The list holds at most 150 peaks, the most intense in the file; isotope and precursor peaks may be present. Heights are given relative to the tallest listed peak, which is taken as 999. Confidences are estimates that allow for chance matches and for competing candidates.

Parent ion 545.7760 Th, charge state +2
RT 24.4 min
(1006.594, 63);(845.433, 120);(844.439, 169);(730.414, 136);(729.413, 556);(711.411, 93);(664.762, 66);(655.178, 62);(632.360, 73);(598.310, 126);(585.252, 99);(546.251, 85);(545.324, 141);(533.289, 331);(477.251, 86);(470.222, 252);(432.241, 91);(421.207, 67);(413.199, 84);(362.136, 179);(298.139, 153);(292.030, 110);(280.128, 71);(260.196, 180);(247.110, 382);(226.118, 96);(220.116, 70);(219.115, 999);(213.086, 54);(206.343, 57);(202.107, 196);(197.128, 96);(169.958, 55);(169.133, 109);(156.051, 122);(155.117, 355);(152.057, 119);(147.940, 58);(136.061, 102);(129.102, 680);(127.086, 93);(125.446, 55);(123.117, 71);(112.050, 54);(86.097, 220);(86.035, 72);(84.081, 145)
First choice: M(+15.99)VDPVTGDKL
Certainty: near certain, 99%
Modifications: oxidation on M1
Molecular formula: C46H79N11O17S
Mass error: -0.2 ppm
Bond coverage: 6 of 9
Source protein: Nitric oxide synthase-interacting protein (NOSIP, Q9Y314)
Protein positions: 259-268
Protein's organism: Homo sapiens
Order not shown by the fragments: M1-V2, G7-D8, K9-L10
Fragment assignments: [(219.115, "a2"), (729.413, "y7"), (247.110, "b2"), (533.289, "y5"), (470.222, "internal-PVTGD"), (86.097, "imm L/I"), (260.196, "y2"), (362.136, "b3"), (844.439, "y8"), (298.139, "b3-CH4SO"), (84.081, "imm K-NH3"), (730.414, "y7 M+1"), (169.133, "internal-PV-CO"), (197.128, "internal-PV"), (432.241, "y4"), (413.199, "internal-DPVT"), (632.360, "y6"), (213.086, "internal-DP")]

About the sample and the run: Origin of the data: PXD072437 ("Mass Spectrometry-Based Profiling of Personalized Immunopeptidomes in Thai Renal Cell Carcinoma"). Species sampled: Homo sapiens. The sample: material: kidney tumour tissue; clinical group: renal cell carcinoma; extract: HLA class I immunopeptides (W6/32 immunoprecipitation); fraction: 3. Peptides analyzed as is, no protease digest. What were the spectra measured on? Q Exactive HF.